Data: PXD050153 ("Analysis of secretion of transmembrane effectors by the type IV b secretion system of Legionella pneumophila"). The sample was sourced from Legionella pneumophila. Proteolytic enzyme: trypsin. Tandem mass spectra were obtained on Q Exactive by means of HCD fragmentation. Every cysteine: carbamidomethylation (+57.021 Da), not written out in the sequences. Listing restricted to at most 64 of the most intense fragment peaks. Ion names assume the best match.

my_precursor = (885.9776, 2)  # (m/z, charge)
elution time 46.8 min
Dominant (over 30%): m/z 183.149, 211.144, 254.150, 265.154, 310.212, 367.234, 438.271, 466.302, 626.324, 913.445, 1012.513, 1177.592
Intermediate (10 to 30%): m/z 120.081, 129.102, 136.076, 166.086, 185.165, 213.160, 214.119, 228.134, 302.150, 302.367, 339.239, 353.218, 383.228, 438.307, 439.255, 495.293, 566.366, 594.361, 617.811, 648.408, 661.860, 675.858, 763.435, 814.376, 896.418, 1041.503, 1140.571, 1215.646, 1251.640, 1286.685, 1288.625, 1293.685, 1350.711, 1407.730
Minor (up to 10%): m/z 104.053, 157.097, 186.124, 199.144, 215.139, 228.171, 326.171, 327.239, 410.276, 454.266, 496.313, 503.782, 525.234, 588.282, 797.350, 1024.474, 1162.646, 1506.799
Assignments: {"166.086": "y1 +F", "265.154": "y2 +V", "1177.592": "y10", "157.097": "b2 +GV", "254.150": "b3 +P", "367.234": "b4 +I", "466.302": "b5 +V", "594.361": "b6 +Q", "1162.646": "b11", "1293.685": "b12 +M", "1407.730": "b13 +N", "1506.799": "b14 +V", "1288.625": "y11-NH3", "129.102": "a2", "339.239": "a4", "438.307": "a5", "566.366": "a6", "310.212": "int VPI", "326.171": "int PLD", "438.271": "int PIVQ", "454.266": "int PLDK", "648.408": "int PIVQPL", "104.053": "imm(M)", "120.081": "imm(F)"}
Leading candidate: GVPIVQPLDKDMNVVF
How sure: 0.99
Monoisotopic mass: 1769.9386 Da; Precursor mass error: +1.2 ppm; Bond coverage: 10 of 15; Peptide ends: one end was not made by the enzyme; Residues whose order the peaks leave open: G1-V2, P7-D11